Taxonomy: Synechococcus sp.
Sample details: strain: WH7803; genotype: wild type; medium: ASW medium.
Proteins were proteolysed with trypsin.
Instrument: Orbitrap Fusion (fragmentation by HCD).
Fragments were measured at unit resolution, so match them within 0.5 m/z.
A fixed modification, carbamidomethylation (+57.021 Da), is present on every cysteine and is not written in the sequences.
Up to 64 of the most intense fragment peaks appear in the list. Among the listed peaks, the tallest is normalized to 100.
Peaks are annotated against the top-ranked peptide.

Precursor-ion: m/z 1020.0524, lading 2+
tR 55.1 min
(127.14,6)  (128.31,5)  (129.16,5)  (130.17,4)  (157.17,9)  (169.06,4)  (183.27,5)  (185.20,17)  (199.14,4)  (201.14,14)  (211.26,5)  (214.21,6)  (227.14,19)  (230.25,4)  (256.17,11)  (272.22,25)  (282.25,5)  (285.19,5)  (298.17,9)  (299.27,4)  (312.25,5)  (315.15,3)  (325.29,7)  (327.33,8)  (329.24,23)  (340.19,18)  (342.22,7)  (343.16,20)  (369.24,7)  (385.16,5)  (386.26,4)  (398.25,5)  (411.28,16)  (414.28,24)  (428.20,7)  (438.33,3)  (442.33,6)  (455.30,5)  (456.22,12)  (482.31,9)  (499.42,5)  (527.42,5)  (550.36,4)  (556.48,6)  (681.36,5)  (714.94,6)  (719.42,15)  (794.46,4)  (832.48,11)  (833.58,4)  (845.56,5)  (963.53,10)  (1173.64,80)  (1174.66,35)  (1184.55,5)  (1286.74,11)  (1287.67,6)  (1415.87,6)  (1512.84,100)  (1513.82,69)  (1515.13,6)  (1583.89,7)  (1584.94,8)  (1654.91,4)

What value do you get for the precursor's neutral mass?
From (m/z − 1.00728) × 2 we get 2038.090 Da.

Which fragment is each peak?
329.24 y3, 442.33 y4, 556.48 y5, 719.42 y6, 832.48 y7, 1173.64 y10, 1286.74 y11, 1415.87 y12, 1512.84 y13, 1583.89 y14, 1654.91 y15, 185.20 b2, 256.17 b3, 385.16 b4, 456.22 b5, 527.42 b6, 214.21 y2-H2O, 312.25 y3-NH3, 438.33 b5-H2O, 428.20 a5, 499.42 a6, 157.17 a2 or y1-H2O, 963.53 y8 or b10, 833.58 y7 isotope, 1174.66 y10 isotope, 1287.67 y11 isotope, 1513.82 y13 isotope, 1584.94 y14 isotope

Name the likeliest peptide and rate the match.
- AIAEAAPELPLMLYNIPGR: 99%

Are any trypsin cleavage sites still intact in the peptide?
Zero.